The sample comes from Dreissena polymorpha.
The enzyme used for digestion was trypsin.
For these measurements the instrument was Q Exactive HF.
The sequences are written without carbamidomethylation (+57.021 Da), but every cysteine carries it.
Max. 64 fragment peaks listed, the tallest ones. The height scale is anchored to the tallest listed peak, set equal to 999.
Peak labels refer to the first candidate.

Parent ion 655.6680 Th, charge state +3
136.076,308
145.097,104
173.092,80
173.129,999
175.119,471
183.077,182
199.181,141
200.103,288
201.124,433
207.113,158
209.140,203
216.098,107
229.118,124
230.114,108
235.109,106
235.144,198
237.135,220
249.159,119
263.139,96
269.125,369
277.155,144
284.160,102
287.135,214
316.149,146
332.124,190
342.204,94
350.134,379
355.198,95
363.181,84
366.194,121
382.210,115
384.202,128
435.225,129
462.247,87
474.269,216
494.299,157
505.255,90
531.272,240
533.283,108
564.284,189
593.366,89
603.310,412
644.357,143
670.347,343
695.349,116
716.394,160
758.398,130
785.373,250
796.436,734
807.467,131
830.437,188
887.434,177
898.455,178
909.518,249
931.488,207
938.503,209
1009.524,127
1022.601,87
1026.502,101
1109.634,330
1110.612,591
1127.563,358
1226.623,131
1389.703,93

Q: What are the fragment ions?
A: y1 at 175.119, y3 at 363.181, y4 at 462.247, y5 at 533.283, y6 at 670.347, y7 at 785.373, y8 at 898.455, y9 at 1026.502, y10 at 1127.563, y10(2+) at 564.284, y11 at 1226.623, y12 at 1389.703, y12(2+) at 695.349, b2 at 235.109, b3 at 350.134, y9-NH3(2+) at 505.255, b3-H2O at 332.124, b16-NH3(2+) at 887.434, a2 at 207.113, SDL internal at 316.149, DLI internal at 342.204, Y immonium at 136.076

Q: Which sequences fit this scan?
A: FSDLIYVTQIDHAVGMR
Match probability: 99%
Alternative assignments: n/a
Probably co-isolated: HVFFINEFTNIEAVER [z=3] - b2 at 237.135, b3 at 384.202, y4 at 474.269, b4 at 531.272, y5 at 603.310, b5 at 644.357, y6 at 716.394, b6 at 758.398, y7 at 830.437, y8 at 931.488